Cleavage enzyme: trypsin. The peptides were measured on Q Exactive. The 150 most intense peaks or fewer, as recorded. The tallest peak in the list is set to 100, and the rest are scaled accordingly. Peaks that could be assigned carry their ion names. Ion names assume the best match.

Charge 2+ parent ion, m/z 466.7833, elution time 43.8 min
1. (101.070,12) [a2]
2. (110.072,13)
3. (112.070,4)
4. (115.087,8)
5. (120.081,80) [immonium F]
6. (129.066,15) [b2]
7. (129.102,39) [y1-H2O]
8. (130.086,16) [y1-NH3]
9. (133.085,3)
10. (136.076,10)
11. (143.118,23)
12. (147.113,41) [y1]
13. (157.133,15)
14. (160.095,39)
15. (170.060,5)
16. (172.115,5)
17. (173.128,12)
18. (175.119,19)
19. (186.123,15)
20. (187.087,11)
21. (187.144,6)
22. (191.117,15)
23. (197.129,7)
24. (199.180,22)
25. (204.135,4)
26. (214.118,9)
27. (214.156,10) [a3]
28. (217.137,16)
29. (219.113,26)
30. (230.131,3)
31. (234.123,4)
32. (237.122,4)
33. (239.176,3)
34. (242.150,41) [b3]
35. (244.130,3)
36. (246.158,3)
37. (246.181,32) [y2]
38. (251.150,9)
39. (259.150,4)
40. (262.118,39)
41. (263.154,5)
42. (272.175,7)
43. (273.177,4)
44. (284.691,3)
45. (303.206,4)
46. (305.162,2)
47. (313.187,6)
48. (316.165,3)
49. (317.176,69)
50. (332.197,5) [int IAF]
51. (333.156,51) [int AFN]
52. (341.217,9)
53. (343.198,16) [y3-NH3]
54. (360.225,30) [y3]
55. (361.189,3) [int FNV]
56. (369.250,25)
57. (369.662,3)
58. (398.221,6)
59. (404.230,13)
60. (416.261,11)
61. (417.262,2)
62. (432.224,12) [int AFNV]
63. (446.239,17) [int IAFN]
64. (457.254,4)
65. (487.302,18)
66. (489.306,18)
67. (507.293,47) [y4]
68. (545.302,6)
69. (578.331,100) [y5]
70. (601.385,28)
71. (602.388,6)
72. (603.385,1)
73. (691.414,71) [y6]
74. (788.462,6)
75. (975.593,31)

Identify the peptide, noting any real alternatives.
AGIIAFNVK
Confidence: 99%